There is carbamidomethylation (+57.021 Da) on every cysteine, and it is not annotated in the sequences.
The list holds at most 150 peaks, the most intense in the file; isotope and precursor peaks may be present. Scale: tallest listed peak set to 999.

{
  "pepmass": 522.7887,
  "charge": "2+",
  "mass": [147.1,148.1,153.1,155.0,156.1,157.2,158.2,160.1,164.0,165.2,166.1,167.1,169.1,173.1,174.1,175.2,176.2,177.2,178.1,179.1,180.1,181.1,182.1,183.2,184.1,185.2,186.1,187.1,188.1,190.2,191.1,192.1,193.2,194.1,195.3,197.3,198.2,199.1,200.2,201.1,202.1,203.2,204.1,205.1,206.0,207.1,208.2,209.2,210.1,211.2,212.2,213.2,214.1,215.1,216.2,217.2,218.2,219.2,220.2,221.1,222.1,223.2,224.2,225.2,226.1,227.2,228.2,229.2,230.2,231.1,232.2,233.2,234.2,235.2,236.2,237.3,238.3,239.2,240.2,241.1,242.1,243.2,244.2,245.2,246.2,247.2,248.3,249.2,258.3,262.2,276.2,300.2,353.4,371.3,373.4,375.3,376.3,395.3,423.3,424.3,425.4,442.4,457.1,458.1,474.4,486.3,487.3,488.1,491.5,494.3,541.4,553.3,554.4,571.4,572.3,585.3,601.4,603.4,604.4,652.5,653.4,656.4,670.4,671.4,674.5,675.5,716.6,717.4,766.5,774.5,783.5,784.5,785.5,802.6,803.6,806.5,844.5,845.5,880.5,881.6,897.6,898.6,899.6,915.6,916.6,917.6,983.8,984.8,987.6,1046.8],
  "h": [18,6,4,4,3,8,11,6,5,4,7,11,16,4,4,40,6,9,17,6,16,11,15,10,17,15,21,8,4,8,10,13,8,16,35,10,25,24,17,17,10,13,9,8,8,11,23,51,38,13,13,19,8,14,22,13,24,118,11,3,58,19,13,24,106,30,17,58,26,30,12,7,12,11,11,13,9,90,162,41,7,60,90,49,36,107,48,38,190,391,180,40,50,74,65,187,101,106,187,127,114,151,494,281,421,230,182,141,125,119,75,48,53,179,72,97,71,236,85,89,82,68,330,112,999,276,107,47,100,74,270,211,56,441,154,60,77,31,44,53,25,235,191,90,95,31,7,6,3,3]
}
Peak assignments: 674.5 -> y6, 457.1 -> y8-H2O^2, 802.6 -> y7, 474.4 -> y4, 262.2 -> y2, 670.4 -> b7, 675.5 -> y6 M+1, 783.5 -> b8, 603.4 -> y5, 898.6 -> b9, 375.3 -> y3, 571.4 -> b6, 803.6 -> y7 M+1, 442.4 -> b5, 494.3 -> y9^2, 671.4 -> b7 M+1, 226.1 -> b3-NH3, 766.5 -> b8-NH3, 585.3 -> y5-H2O, 244.2 -> y2-H2O, 652.5 -> b7-H2O, 604.4 -> y5 M+1, 371.3 -> b4, 572.3 -> b6 M+1, 656.4 -> y6-H2O, 243.2 -> b3, 554.4 -> b6-NH3, 881.6 -> b9-NH3, 353.4 -> b4-H2O, 553.3 -> b6-H2O, 880.5 -> b9-H2O, 225.2 -> b3-H2O
Match: GGQKAEVIDK (0.99)
Modifications: none; Chemical formula: C44H77N13O16; Explained intensity: 54%; Backbone bonds with an ion: 8 of 9; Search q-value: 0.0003; Protein: SH3 and PX domain-containing protein 2A (SH3PXD2A, Q5TCZ1); Location: 471-480; Observed mass: 1043.563 Da

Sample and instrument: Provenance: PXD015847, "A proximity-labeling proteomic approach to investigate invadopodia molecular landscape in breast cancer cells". The biological source of the sample is Homo sapiens. Sample details: strain: MDA-MB-231; material: cells; extract: avidin pulldown of biotinylated proteins. Digestion: trypsin. The instrument was LTQ Orbitrap Velos. Expect fragment mass errors of up to 0.5 m/z.